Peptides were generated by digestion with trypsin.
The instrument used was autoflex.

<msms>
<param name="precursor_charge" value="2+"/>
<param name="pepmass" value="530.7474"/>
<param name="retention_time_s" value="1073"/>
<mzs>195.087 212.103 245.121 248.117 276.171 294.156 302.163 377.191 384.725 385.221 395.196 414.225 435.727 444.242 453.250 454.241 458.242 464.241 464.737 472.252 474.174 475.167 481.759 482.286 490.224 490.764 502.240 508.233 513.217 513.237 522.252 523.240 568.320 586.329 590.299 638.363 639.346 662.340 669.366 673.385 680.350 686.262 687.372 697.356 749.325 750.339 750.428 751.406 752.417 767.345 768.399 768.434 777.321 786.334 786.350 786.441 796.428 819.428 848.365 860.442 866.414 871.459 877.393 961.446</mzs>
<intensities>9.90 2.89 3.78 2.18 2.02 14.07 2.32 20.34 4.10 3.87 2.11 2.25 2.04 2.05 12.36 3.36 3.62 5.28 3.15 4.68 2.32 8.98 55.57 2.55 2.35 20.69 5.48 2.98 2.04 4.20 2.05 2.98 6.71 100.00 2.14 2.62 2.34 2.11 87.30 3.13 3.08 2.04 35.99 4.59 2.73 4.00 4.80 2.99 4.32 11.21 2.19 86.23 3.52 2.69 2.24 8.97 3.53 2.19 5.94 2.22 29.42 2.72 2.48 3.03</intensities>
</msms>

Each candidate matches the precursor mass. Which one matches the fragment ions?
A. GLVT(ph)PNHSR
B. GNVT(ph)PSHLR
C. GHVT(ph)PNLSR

Candidate C: GHVT(ph)PNLSR.

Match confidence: 0.99
Marked peaks:
ion	m/z
b(2)	195.087
internal PN	212.103
y(2)-NH3	245.121
b(3)	294.156
b(4)-H3PO4	377.191
y(7)-H3PO4 2+	384.725
y(8)-H3PO4 2+	453.250
y(4)-NH3	472.252
b(4)	475.167
precursor-H3PO4 2+	481.759
y(8) 2+	502.240
y(5)-H2O	568.320
y(5)	586.329
y(6)-H3PO4	669.366
b(6)	686.262
y(6)-H2O	749.325
y(6)	767.345
y(7)-H3PO4	768.434
y(7)	866.414